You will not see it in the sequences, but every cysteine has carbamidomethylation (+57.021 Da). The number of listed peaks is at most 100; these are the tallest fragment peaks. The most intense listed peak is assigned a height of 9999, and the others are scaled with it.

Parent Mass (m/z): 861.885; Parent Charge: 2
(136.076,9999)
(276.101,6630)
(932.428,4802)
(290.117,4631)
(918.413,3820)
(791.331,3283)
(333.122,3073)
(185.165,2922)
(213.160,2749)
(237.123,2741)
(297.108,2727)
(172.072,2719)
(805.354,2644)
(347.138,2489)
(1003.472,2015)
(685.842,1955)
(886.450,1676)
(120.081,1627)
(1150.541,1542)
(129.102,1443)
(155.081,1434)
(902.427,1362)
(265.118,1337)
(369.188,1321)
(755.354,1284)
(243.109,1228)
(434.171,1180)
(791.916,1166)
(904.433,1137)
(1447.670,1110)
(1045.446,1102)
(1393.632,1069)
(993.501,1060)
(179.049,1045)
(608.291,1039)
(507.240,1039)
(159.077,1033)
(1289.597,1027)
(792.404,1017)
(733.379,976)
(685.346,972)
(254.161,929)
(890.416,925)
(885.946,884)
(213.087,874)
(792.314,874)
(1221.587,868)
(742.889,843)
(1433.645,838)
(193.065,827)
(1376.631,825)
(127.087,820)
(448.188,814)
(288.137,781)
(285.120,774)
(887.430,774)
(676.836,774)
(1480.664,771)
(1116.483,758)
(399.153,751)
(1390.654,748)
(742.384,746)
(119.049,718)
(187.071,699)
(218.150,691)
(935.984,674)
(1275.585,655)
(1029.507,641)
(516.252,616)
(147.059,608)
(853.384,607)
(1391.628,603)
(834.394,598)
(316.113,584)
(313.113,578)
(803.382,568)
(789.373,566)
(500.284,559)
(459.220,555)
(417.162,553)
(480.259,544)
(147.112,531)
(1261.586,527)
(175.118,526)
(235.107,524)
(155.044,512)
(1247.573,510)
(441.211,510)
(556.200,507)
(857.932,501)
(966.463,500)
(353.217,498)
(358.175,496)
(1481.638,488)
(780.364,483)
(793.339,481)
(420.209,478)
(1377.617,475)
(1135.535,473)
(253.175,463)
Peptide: GNASGDAFTFFTSSDAK
Confidence: 99%
Molecular formula: C75H107N19O28; Theoretical neutral mass: 1721.7533 Da; Share of listed intensity explained: 17%; Taxon: Ectocarpus siliculosus; Residues whose order the peaks leave open: G1-N2, G5-D6, S14-D15
Ions assigned: 172.07 b2, 1003.47 y9, 120.08 immonium F, 1150.54 y10, 129.10 y1-H2O, 902.43 y8, 755.35 y7, 243.11 b3, 1393.63 y13, 608.29 y6, 507.24 y5, 1221.59 y11, 1480.66 y14, 218.15 y2, 313.11 b4-NH3, 147.11 y1, 155.04 b2-NH3, 556.20 b7-NH3, 420.21 y4

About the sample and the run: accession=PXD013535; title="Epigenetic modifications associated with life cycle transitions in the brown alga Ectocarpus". The sample was prepared from Ectocarpus siliculosus. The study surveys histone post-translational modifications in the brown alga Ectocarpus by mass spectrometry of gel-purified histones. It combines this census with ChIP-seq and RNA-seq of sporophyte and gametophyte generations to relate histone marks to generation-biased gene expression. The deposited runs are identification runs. Conditions of this sample: strain: Ec32; material: histones from isolated nuclei; extract: acid-extracted histones, SDS-PAGE gel band, protease digest. Proteolysis was carried out with trypsin. Acquisition: HCD on Q Exactive HF-X.